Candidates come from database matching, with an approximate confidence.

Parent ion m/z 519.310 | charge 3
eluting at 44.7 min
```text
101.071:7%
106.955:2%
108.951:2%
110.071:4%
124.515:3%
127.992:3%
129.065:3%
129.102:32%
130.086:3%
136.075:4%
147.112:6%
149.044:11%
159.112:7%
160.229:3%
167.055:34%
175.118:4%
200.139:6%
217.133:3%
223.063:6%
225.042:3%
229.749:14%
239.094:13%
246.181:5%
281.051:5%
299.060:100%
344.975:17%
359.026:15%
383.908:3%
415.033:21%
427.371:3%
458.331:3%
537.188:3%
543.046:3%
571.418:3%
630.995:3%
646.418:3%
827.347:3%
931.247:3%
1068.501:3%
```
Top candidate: AKAGVQSGTNALLVVK (90%)
Modified residues: none | Elemental formula: C68H122N20O21 | Matched intensity: 17% | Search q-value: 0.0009 | Source protein: RNA polymerase II-associated factor 1 homolog (PAF1, Q8N7H5) | Protein positions: 337-352 | Organism: Homo sapiens
Interpreted peaks:
101.071,imm Q
129.102,y1-H2O
130.086,y1-NH3
147.112,y1
200.139,b2
246.181,y2
458.331,y4
571.418,y5

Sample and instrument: Species of origin: Homo sapiens. The sample: strain: HEK293T; material: cells, streptavidin pull-down of biotinylated proteins; treatment: biotin; dose: 500 µM biotin; time: 0.5 h biotin labelling; medium: DMEM with 10% fetal bovine serum. Digestion of the proteins employed trypsin. Instrument and fragmentation method: LTQ Orbitrap Velos, HCD.